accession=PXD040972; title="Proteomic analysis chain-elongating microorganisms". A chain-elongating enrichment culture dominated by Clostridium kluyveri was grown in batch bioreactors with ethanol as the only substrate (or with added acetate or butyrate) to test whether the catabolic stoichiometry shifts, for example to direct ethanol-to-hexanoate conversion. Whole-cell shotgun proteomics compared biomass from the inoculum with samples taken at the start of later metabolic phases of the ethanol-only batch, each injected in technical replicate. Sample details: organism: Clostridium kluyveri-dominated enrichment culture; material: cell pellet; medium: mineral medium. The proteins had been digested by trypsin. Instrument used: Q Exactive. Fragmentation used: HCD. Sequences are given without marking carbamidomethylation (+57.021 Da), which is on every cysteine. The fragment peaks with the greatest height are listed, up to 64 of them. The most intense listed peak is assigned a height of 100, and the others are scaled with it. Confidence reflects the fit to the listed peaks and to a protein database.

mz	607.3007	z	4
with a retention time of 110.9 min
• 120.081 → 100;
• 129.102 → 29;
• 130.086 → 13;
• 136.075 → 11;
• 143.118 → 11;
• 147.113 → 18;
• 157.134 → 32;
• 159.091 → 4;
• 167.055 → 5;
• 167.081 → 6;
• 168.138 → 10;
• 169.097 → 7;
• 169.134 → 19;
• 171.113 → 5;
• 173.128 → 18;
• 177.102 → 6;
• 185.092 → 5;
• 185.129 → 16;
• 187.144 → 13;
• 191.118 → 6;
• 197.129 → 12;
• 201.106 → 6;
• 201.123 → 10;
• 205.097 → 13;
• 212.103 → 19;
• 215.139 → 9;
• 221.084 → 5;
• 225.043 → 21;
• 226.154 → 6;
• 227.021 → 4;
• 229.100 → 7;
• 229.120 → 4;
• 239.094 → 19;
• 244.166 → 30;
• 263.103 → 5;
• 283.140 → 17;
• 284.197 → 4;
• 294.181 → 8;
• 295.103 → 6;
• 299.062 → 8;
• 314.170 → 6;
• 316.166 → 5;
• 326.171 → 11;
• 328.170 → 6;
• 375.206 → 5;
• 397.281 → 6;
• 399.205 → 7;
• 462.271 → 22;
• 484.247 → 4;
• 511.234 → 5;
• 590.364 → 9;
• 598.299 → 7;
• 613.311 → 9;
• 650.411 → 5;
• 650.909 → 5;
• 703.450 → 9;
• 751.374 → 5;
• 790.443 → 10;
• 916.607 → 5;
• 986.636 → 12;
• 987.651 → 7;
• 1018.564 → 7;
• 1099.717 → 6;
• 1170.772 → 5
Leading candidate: AIMPNAPMVAVFDTAFHHTMPK, 90%
Mods: none
Cleavages seen: 8 of 21
Measured neutral mass: 2425.174 Da
Residues the ladder does not order: A1-I2, P4-A6, P7-V9, A10-H17, H18-T19
Assignments:
120.081 → Imm-F
129.102 → y_1-H2O+
130.086 → y_1-NH3+
147.113 → y_1+
157.134 → a_2+
185.129 → b_2+
226.154 → y_2-H2O+
244.166 → y_2+
283.140 → internal PNA
316.166 → b_3+
328.170 → internal PMV
375.206 → y_3+
399.205 → internal APMV
511.234 → internal PNAPM
598.299 → b_6+
613.311 → y_5+
751.374 → y_13++